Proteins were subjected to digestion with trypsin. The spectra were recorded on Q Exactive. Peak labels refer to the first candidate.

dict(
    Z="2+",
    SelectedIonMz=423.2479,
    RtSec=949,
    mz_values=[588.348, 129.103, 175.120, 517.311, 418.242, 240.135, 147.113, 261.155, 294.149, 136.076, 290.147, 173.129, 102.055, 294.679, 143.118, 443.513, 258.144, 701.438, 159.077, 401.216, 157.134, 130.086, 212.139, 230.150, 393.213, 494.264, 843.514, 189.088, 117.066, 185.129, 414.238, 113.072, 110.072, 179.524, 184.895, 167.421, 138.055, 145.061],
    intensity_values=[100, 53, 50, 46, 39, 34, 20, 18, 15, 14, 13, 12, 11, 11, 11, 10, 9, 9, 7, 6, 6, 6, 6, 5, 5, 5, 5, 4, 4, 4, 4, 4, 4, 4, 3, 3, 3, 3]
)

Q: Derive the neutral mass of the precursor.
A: Evaluating 2 × (m/z − 1.00728) gives 844.481 Da.

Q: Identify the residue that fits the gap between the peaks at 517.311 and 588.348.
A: gap=71.037; residue=alanine (A); residue mass=71.037

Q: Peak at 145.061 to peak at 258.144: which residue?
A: The difference is 113.083, which corresponds to leucine or isoleucine (L/I), residue mass 113.084.

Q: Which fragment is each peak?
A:
175.120,y1 +R
290.147,y2 +D
418.242,y3 +K
517.311,y4 +V
588.348,y5 +A
294.679,y5 2+
701.438,y6 +L
145.061,b2 +GS
258.144,b3 +L
401.216,y3-NH3
240.135,b3-H2O
117.066,a2
230.150,a3
414.238,precursor-H2O 2+
157.134,internal-LA-CO
185.129,internal-LA

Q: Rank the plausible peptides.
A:
- GSLAVKDR | 0.99

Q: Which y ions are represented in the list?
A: y1, y2, y3, y4, y5 and y6.